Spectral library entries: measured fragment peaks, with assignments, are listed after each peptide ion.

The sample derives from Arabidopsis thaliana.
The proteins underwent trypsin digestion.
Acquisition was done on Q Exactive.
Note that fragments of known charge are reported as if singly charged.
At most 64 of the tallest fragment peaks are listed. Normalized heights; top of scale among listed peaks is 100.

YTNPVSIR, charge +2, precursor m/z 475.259
Masse 129.102 Int. 2
Masse 136.075 Int. 41 "immonium Y"
Masse 169.133 Int. 2 "internal PV-28"
Masse 173.128 Int. 1 "internal SI-28"
Masse 175.119 Int. 7 "y1"
Masse 192.101 Int. 19
Masse 197.128 Int. 1 "internal PV"
Masse 198.087 Int. 2 "internal TN-18"
Masse 200.139 Int. 5
Masse 201.123 Int. 2 "internal SI"
Masse 202.086 Int. 2
Masse 216.097 Int. 3 "internal TN"
Masse 228.133 Int. 2
Masse 230.080 Int. 4
Masse 237.123 Int. 21 "a2"
Masse 247.107 Int. 11 "b2-18"
Masse 253.639 Int. 2
Masse 265.117 Int. 9 "b2"
Masse 284.160 Int. 2 "internal PVS"
Masse 288.202 Int. 3 "y2"
Masse 294.143 Int. 2
Masse 296.165 Int. 2
Masse 305.171 Int. 3
Masse 311.172 Int. 2 "internal NPV"
Masse 335.116 Int. 5
Masse 353.126 Int. 2
Masse 358.207 Int. 1 "y3-17"
Masse 361.149 Int. 4 "b3-18"
Masse 375.234 Int. 10 "y3"
Masse 393.223 Int. 2
Masse 425.226 Int. 1
Masse 466.254 Int. 2 "precursor-18^2"
Masse 553.344 Int. 2 "y5-18"
Masse 554.327 Int. 3 "y5-17"
Masse 561.335 Int. 3
Masse 571.354 Int. 100 "y5"
Masse 609.297 Int. 1
Masse 639.310 Int. 2
Masse 651.344 Int. 11
Masse 668.371 Int. 7 "y6-17"
Masse 685.396 Int. 57 "y6"
Masse 692.375 Int. 1
Masse 706.315 Int. 2
Masse 723.340 Int. 9
Masse 752.389 Int. 1
Masse 779.399 Int. 1
Masse 786.444 Int. 20 "y7"
Masse 796.426 Int. 1
Masse 797.413 Int. 11
ID confidence: 99%

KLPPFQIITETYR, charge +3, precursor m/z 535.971
Masse 120.081 Int. 23 "immonium F"
Masse 122.081 Int. 2
Masse 123.743 Int. 2
Masse 129.102 Int. 17
Masse 135.231 Int. 2
Masse 136.061 Int. 2
Masse 147.548 Int. 2
Masse 149.045 Int. 2
Masse 151.467 Int. 2
Masse 163.881 Int. 2
Masse 167.055 Int. 10
Masse 175.631 Int. 2
Masse 183.149 Int. 3
Masse 185.165 Int. 2
Masse 187.327 Int. 2
Masse 190.855 Int. 2
Masse 199.181 Int. 3
Masse 201.123 Int. 4
Masse 203.102 Int. 2
Masse 206.229 Int. 2
Masse 223.064 Int. 2
Masse 233.991 Int. 2
Masse 239.095 Int. 11
Masse 242.186 Int. 3 "b2"
Masse 281.051 Int. 17
Masse 295.406 Int. 2
Masse 299.061 Int. 94
Masse 306.856 Int. 3
Masse 336.043 Int. 3
Masse 356.213 Int. 7 "b6^2"
Masse 359.028 Int. 7
Masse 373.187 Int. 5 "internal PFQ"
Masse 414.269 Int. 36
Masse 415.036 Int. 28
Masse 436.292 Int. 11 "b4"
Masse 439.230 Int. 17 "y3"
Masse 440.662 Int. 7
Masse 453.960 Int. 3
Masse 457.294 Int. 2
Masse 470.241 Int. 14 "internal PPFQ"
Masse 486.272 Int. 4 "internal PFQI"
Masse 506.374 Int. 3
Masse 568.274 Int. 11 "y4"
Masse 583.324 Int. 13 "internal PPFQI"
Masse 596.105 Int. 5
Masse 665.343 Int. 3
Masse 669.319 Int. 100 "y5"
Masse 682.801 Int. 2
Masse 682.859 Int. 25 "y11^2"
Masse 694.393 Int. 5 "b6-17"
Masse 711.419 Int. 20 "b6"
Masse 782.403 Int. 43 "y6"
Masse 782.565 Int. 3
Masse 797.415 Int. 5
Masse 822.357 Int. 3
Masse 824.503 Int. 23 "b7"
Masse 895.486 Int. 25 "y7"
Masse 966.125 Int. 3
Masse 1099.972 Int. 3
Masse 1395.765 Int. 12
Masse 1427.132 Int. 3
Masse 1492.813 Int. 8
Masse 1602.855 Int. 3
Masse 1627.168 Int. 3
ID confidence: 99%